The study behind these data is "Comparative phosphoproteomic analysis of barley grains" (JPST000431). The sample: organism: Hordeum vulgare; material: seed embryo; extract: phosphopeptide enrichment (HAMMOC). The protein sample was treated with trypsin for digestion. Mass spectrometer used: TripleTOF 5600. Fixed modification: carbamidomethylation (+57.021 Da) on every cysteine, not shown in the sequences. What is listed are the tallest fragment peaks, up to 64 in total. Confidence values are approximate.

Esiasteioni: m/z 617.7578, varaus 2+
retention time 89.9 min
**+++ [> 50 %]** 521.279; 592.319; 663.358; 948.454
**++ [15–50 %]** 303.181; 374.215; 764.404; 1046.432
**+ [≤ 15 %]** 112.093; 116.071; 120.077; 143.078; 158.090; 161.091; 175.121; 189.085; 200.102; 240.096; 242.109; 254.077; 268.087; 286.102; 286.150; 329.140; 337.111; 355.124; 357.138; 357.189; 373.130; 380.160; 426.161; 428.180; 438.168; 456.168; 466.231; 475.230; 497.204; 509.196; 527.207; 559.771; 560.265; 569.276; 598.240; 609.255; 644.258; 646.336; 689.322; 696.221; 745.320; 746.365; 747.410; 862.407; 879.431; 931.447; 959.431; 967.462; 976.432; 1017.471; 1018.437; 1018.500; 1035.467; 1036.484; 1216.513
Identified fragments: y1-NH3 = 158.090; a2 = 161.091; y1 = 175.121; b2 = 189.085; AGA internal = 200.102; y3-NH3 = 286.150; y3 = 303.181; y4-NH3 = 357.189; b4-H3PO4 = 373.130; y4 = 374.215; y5 = 521.279; y6 = 592.319; y7-NH3 = 646.336; y7 = 663.358; b7-H2O = 696.221; y8 = 764.404; y9-NH3 = 862.407; y9 = 879.431; y10-H3PO4 = 948.454; y10 = 1046.432
First choice: TSS[Phospho]DTAAFAGAR
Match probability: 0.99
Elemental formula: C47H76N15O22P
Monoisotopic mass: 1233.5027 Da
Precursor error: -1.3 ppm
Explained intensity: 73%
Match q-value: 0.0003
Precursor neutral mass: 1233.501 Da